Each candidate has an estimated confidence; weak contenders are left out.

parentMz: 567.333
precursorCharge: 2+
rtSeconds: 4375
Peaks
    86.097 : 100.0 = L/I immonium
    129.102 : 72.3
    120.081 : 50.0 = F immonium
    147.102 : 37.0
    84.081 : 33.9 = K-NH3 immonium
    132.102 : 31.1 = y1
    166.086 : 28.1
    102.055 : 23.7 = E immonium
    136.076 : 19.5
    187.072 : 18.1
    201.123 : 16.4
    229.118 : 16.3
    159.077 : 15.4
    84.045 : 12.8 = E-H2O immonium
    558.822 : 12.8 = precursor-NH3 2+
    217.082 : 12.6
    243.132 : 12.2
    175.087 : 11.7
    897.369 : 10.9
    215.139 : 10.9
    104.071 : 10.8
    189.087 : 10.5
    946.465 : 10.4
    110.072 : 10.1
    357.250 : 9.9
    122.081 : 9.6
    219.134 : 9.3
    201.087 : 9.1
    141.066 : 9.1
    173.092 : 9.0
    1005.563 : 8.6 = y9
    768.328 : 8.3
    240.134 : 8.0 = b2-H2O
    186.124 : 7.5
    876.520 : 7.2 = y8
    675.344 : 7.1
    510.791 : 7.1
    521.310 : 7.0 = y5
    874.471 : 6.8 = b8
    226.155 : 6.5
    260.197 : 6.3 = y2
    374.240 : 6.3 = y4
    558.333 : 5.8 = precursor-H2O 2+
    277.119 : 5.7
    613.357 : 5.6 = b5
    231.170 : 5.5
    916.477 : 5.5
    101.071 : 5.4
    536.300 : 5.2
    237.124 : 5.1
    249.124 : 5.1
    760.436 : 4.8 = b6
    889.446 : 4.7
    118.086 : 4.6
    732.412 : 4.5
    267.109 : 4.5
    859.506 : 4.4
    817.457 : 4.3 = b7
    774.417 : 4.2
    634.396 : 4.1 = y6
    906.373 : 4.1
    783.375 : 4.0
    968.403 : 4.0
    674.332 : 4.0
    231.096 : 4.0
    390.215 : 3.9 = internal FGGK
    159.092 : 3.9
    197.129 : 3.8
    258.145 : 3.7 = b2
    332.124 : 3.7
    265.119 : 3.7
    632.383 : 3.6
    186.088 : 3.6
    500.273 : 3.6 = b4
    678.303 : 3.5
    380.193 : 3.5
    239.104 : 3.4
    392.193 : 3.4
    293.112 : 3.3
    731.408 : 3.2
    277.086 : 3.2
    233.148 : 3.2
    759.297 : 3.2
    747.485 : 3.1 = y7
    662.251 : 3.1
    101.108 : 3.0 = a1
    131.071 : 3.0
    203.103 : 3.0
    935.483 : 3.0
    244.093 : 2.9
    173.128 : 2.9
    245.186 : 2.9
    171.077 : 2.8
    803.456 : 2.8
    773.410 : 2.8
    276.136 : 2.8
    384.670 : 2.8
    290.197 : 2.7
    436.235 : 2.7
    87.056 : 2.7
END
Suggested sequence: KEELLFGGKL
Chance of being right: 99%
Modified residues: none
Elemental formula: C53H88N12O15
Calculated monoisotopic mass: 1132.6492 Da
Intensity explained: 37%
Bond coverage: 9 of 9
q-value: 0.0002
Source protein: Hexokinase-2 (HK2, P52789)
Position in protein: 315-324

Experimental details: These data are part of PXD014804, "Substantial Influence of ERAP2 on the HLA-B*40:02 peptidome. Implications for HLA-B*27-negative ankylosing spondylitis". Sample source (organism): Homo sapiens. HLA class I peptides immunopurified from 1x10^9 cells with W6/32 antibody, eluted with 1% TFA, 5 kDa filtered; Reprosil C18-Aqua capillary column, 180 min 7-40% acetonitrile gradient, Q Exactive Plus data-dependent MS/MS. There was no protease digestion in this experiment. Ion dissociation was performed by HCD.